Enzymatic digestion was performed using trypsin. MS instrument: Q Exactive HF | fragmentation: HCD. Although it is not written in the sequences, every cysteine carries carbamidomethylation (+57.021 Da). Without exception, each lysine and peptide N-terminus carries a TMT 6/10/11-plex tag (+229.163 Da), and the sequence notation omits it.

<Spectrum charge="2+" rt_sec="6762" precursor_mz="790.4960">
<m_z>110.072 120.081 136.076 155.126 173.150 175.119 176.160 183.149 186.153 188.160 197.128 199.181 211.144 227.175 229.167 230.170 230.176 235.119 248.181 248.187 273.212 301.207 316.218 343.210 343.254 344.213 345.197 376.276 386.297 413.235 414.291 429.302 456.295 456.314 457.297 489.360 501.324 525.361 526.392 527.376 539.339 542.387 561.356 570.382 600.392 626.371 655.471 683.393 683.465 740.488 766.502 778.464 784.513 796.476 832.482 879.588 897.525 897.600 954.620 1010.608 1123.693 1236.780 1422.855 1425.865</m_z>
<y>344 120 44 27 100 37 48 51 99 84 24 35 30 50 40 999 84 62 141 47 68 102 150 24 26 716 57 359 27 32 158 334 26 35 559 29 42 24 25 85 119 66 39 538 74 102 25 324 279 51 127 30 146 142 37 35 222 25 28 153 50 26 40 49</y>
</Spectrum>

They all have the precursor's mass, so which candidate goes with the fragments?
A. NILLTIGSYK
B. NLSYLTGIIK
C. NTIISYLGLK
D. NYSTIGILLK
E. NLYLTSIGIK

A, namely NILLTIGSYK.

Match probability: 99%
Explained peaks: 230.17 = intact tag, 344.21 = b_1, 457.30 = b_2, 570.38 = b_3, 376.28 = y_1, 429.30 = a_2, 683.39 = y_4, 683.47 = b_4, 897.53 = y_6, 1010.61 = y_7, 316.22 = a_1, 784.51 = b_5, 796.48 = y_5, 766.50 = b_5-18, 539.34 = y_2, 626.37 = y_3, 542.39 = a_3, 1123.69 = y_8, 227.18 = internal-IL, 136.08 = imm. Y, 199.18 = internal-IL-28, 879.59 = b_6-18, 778.46 = y_5-18, 954.62 = b_7, 1236.78 = y_9, 897.60 = b_6, 655.47 = a_4